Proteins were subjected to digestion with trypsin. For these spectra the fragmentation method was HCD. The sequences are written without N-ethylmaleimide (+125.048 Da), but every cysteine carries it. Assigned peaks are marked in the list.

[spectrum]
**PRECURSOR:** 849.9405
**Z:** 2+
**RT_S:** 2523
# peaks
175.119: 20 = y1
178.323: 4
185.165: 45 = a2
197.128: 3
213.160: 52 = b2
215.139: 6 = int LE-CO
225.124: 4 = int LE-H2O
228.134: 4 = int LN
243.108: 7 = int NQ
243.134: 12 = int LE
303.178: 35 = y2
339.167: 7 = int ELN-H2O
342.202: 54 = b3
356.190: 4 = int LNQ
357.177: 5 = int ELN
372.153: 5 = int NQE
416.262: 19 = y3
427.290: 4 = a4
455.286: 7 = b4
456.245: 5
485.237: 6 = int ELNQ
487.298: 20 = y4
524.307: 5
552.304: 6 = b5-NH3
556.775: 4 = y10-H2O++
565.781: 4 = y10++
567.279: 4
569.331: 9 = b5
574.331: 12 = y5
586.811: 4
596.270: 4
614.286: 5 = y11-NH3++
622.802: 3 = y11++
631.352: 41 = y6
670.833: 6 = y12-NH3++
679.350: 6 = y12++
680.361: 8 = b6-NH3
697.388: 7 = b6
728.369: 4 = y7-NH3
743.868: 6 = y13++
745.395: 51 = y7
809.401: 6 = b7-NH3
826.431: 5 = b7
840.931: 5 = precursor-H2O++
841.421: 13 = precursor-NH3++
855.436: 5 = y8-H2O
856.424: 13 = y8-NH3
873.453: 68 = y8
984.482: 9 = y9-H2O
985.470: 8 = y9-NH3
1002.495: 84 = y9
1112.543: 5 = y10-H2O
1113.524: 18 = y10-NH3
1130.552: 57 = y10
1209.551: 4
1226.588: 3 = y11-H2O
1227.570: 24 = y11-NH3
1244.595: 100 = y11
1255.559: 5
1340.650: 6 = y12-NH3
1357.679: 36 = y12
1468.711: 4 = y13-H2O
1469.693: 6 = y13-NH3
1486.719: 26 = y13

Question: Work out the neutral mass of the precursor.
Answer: With 1.00728 as the proton mass, (m/z − 1.00728) × 2 = 1697.866 Da.

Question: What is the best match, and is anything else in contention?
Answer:
- VLELNQEQNGSAIQR (prob. 99%)

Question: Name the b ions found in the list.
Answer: b2, b3, b4, b5, b6 and b7.

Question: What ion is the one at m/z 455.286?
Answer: Peak m/z 455.286 -> b4: the first 4 residues (VLEL), charge 1+.